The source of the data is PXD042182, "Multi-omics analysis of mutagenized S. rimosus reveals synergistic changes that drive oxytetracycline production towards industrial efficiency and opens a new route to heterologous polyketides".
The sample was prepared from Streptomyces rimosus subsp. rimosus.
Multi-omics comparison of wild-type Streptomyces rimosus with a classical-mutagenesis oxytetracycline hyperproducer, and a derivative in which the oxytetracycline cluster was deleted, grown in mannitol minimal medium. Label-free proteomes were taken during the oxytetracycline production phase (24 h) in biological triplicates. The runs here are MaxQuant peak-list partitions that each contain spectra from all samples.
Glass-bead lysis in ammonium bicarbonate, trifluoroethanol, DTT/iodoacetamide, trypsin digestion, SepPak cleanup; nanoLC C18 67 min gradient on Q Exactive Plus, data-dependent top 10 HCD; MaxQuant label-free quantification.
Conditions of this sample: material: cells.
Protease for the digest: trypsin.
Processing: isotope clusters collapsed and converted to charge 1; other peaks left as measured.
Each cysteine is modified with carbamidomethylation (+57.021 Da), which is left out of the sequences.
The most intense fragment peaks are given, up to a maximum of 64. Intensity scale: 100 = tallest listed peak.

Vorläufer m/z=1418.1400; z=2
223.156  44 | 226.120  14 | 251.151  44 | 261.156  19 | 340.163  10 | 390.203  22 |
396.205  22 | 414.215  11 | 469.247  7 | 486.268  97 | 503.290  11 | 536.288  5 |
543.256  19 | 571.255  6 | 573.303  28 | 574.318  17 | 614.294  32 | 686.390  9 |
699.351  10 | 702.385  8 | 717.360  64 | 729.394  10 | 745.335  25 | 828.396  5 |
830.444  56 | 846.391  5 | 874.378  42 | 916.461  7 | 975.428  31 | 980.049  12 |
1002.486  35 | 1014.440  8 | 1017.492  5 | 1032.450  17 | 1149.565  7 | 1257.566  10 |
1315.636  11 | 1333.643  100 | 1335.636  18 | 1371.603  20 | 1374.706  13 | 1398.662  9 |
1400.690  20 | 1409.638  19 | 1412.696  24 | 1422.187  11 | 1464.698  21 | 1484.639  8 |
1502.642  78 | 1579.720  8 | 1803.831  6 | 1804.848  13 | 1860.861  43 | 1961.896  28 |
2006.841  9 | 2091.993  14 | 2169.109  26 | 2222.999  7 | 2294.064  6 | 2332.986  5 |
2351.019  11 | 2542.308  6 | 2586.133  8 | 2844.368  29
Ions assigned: 261.156 (y2 +NK) | 486.268 (y4 +PQ) | 573.303 (y5 +S) | 686.390 (y6 +L) | 830.444 (y8 +GS) | 1002.486 (y10 +GD) | 1149.565 (y11 +F) | 1333.643 (y13 +PS) | 1464.698 (y14 +M) | 1803.831 (y17 +PQN) | 1860.861 (y18 +G) | 1961.896 (y19 +T) | 251.151 (b2 +HI) | 414.215 (b3 +Y) | 543.256 (b4 +E) | 614.294 (b5 +A) | 745.335 (b6 +M) | 874.378 (b7 +E) | 975.428 (b8 +T) | 1032.450 (b9 +G) | 1257.566 (b11 +PQ) | 1371.603 (b12 +N) | 1502.642 (b13 +M) | 469.247 (y4-NH3) | 1315.636 (y13-H2O) | 396.205 (b3-H2O) | 1014.440 (b9-H2O) | 1484.639 (b13-H2O) | 2332.986 (b22-NH3) | 223.156 (a2) | 1409.638 (prec-NH3^2) | 226.120 (PQ internal) | 340.163 (PQN internal)
Candidate: HIYEAMETGPQNMPSFGDGSLSPQNK - very strong, 99%
Precursor mass error: +0.5 ppm; Explained intensity: 69%; Backbone bonds with an ion: 18 of 25; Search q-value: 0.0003; Protein match: Cytochrome bc1 complex cytochrome c subunit (qcrC, A0ABY3Z8J7); Species: Streptomyces rimosus; Observed mass: 2834.265 Da; Order not shown by the fragments: H1-I2, P10-Q11, P14-S15, G17-D18, G19-S20, P23-Q24, N25-K26